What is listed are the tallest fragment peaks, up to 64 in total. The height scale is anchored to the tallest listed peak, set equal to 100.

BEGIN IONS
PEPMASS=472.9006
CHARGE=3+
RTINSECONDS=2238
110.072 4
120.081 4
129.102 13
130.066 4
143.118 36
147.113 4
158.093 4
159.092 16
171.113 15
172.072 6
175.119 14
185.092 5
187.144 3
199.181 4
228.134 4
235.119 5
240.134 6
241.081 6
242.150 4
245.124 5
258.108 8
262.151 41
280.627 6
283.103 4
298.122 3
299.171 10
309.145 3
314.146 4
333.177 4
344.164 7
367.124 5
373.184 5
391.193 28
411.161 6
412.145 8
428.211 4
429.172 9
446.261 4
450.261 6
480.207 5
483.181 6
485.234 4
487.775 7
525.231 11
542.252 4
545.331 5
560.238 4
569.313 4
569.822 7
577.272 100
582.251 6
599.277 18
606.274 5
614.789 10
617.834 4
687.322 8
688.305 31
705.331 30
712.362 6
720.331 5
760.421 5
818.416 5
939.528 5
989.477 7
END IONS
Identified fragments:
143.118: a2
158.093: y1-NH3
159.092: Imm-W
171.113: b2
172.072: int. GN
175.119: y1
228.134: int. VQ
242.150: int. IQ
245.124: y2-NH3
258.108: int. QE
262.151: y2
280.627: y4-NH3^2
299.171: b3
344.164: y5-H2O^2
373.184: y3-H2O
391.193: y3
428.211: b4
429.172: int. QEGN
485.234: b5
577.272: y4
582.251: b6-NH3
599.277: b6
614.789: y10-H2O^2
687.322: y5-H2O
688.305: y5-NH3
705.331: y5
712.362: b7
818.416: y6
989.477: y8
What it could be:
* AVQEGNIQWESR	0.99
PTMs: none | Mass error: +0.4 ppm | Protein's organism: Homo sapiens | Observed mass: 1415.680 Da

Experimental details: The origin of the sample is Homo sapiens. Proteolysis was carried out with trypsin. Fragmented using HCD.